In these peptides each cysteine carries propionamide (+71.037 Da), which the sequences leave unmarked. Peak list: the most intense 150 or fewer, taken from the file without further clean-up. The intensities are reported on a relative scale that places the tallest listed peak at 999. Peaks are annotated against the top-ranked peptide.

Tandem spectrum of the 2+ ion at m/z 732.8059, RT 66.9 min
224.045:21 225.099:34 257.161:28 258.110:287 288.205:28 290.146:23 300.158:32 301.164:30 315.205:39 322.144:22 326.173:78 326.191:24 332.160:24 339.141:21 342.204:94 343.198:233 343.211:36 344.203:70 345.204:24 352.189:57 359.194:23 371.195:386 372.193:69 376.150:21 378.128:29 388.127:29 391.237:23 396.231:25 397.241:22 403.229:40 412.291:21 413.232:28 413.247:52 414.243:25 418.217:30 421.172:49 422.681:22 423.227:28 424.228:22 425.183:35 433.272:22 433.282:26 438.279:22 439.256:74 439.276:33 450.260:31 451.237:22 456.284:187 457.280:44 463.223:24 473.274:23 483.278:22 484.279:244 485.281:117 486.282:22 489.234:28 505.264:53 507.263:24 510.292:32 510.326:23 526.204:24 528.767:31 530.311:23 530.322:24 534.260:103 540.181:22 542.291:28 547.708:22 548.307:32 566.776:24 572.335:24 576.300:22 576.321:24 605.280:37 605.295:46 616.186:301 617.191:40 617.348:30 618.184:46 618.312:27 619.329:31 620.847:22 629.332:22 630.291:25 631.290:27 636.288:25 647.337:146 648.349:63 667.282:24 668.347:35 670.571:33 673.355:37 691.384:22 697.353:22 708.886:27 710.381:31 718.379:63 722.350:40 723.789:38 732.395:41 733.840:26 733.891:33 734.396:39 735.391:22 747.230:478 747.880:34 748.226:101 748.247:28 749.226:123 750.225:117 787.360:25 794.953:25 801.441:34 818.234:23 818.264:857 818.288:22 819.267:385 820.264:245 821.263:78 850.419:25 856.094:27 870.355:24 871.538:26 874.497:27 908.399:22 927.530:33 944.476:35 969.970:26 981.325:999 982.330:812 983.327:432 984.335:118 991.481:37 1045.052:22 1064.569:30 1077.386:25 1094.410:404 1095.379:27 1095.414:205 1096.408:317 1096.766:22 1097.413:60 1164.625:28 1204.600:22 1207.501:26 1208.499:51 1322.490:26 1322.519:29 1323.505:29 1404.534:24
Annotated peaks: nothing assigned
Rank 1: no reliable match
Precursor neutral mass: 1463.597 Da

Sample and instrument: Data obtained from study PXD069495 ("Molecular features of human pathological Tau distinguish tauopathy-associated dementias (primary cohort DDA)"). This sample is of Homo sapiens origin. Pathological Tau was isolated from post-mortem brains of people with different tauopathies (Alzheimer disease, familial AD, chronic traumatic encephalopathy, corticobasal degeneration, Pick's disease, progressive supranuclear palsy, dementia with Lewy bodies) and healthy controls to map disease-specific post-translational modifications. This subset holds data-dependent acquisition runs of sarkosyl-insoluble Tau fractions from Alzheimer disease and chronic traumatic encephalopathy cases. Sample details: material: cerebral cortex; clinical group: chronic traumatic encephalopathy; extract: sarkosyl-insoluble fraction. The proteins underwent trypsin digestion. The measurements were made on timsTOF Pro.